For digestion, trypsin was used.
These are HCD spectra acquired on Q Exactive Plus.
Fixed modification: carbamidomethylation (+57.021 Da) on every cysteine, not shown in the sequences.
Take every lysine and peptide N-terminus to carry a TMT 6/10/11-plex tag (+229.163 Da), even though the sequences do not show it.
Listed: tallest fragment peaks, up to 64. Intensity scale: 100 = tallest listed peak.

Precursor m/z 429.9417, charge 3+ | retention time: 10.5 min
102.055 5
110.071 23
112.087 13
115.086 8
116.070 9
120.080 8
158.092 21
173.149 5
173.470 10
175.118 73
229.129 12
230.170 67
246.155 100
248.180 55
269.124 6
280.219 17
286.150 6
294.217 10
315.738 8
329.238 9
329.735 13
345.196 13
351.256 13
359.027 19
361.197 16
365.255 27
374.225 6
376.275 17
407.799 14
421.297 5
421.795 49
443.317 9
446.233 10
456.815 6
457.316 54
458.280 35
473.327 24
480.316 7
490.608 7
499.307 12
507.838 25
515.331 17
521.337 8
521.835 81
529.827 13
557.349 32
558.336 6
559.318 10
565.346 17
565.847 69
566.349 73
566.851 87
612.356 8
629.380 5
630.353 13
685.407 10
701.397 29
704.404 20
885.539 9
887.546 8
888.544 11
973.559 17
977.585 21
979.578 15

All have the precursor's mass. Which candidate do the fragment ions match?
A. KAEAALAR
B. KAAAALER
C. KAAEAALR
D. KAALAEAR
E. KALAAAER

Answer: D (KAALAEAR). Matched fragment ions of the b and y series: 8 for A, 8 for B, 8 for C, 13 for D and 9 for E.

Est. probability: 99%
Ion assignments:
246.155 → y2
521.835 → b6++
175.118 → y1
230.170 → tag ion
457.316 → b5++
421.795 → b4++
557.349 → b7++
701.397 → y7
365.255 → b3++
158.092 → y1-NH3
630.353 → y6
112.087 → imm(R-NH3)
329.735 → b2++
229.129 → y2-NH3
446.233 → y4
559.318 → y5
294.217 → b1++
102.055 → imm(E)